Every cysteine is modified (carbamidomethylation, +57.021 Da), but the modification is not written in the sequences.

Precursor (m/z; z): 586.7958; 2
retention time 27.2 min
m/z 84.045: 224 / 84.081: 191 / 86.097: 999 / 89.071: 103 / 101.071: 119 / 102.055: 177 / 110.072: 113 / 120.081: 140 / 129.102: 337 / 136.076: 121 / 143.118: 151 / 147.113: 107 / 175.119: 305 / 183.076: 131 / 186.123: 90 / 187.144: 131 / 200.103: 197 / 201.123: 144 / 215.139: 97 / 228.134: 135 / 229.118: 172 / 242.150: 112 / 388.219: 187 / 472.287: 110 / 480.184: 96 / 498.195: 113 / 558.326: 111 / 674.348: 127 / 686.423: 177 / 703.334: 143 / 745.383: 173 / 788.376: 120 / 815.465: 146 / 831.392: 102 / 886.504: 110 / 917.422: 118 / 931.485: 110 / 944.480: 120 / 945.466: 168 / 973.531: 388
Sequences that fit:
1. LNAEAAALEDR | 90%
PTMs: none; Molecular formula: C48H81N15O19; Calculated monoisotopic mass: 1171.5833 Da; Bonds covered: 4 of 10; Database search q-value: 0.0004; From protein: Uncharacterized protein (TGGT1_305610, S7UI56); Position in protein: 54-64
Matched peaks:
* 175.119 = y_1
* 674.348 = y_6
* 745.383 = y_7
* 945.466 = y_9
* 228.134 = b_2
* 84.045 = imm E-H2O
* 86.097 = imm L/I
* 102.055 = imm E

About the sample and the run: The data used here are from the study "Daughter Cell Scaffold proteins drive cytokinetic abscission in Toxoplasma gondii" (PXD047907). The analysed material came from Toxoplasma gondii GT1. Enzyme: trypsin. Acquisition instrument: Q Exactive.